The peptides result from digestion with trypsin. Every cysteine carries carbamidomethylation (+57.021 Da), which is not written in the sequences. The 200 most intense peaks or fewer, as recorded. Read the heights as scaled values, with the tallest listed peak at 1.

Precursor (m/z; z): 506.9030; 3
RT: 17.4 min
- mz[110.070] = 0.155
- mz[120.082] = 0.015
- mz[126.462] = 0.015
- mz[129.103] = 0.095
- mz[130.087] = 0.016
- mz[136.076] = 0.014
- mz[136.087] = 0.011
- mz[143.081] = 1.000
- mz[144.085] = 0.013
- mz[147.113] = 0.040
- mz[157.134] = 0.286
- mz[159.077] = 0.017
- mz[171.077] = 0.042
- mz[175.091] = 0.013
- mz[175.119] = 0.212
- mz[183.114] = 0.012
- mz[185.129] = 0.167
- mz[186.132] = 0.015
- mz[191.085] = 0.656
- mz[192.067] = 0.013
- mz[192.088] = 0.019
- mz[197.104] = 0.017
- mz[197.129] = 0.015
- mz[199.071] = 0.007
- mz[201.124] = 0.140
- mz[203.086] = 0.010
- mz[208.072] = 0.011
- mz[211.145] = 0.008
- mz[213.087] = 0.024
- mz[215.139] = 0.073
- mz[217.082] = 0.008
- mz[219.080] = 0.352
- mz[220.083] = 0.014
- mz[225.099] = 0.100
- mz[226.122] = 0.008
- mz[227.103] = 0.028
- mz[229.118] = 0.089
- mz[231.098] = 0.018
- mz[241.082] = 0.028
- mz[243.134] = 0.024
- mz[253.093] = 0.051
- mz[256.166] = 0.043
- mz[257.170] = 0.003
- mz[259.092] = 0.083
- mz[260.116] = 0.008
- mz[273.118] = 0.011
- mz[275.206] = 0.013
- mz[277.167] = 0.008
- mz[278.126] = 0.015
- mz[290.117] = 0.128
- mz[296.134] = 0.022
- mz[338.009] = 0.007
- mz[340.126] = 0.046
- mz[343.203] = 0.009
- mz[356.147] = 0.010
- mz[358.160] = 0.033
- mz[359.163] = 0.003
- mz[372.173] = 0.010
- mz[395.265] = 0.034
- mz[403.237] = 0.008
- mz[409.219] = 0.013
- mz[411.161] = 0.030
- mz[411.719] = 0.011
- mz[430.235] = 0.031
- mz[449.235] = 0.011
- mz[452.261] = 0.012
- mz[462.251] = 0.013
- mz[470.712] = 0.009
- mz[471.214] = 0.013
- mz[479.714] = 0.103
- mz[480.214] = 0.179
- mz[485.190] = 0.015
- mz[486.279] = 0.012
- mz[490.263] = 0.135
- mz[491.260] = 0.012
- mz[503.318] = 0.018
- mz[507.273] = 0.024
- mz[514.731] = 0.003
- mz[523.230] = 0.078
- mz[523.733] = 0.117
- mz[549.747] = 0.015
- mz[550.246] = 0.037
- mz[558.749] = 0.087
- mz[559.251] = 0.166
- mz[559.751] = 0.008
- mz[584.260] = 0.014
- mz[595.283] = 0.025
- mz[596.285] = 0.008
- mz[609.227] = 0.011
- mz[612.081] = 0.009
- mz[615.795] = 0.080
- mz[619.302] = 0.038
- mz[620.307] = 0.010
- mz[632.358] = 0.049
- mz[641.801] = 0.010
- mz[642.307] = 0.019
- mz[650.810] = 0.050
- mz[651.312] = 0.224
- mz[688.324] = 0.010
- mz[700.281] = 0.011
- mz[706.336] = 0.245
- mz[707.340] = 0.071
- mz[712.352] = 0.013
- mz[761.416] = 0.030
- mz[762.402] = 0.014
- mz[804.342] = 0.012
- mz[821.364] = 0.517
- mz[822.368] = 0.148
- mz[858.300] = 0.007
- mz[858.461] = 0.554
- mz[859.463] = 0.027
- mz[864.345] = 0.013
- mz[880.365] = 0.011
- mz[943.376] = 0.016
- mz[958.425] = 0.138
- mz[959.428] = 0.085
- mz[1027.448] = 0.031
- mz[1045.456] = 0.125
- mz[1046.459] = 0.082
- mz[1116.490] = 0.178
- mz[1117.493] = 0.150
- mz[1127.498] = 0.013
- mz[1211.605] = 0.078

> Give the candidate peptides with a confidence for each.
SMAIASHDSESIDR (strong, 90%)

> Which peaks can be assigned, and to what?
110.07: immonium H | 157.13: internal-AI-28 | 159.08: internal-AS | 175.09: internal-MA-28 | 175.12: y1 | 183.11: internal-SI-18 | 185.13: internal-AI | 186.13: internal-AI M+1 | 191.09: a2 | 192.09: a2 M+1 | 197.10: internal-SH-28 | 199.07: internal-SE-18 | 201.12: internal-SI | 203.09: internal-MA | 217.08: internal-SE | 219.08: b2 | 220.08: b2 M+1 | 225.10: internal-SH | 229.12: internal-ID | 253.09: internal-HD | 256.17: internal-AIA | 257.17: internal-AIA M+1 | 273.12: y2-17 | 278.13: internal-ASH-18 | 290.12: b3 | 296.13: internal-ASH | 340.13: internal-SHD | 409.22: internal-IASH | 411.16: internal-ASHD | 470.71: y8-18^2+ | 479.71: y8^2+ | 490.26: y4 | 523.23: y9^2+ | 549.75: y10-18^2+ | 558.75: y10^2+ | 619.30: y5 | 620.31: y5 M+1 | 641.80: y12-18^2+ | 650.81: y12^2+ | 688.32: y6-18 | 706.34: y6 | 707.34: y6 M+1 | 804.34: y7-17 | 821.36: y7 | 822.37: y7 M+1 | 958.43: y8 | 959.43: y8 M+1 | 1027.45: y9-18 | 1045.46: y9 | 1046.46: y9 M+1 | 1116.49: y10 | 1117.49: y10 M+1

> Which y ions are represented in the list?
y1, y4, y5, y6, y7, y8, y9, y10 and y12.

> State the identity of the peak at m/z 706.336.
Assignment for m/z 706.336: y6, i.e. the last 6 residues (SESIDR), charge 1+.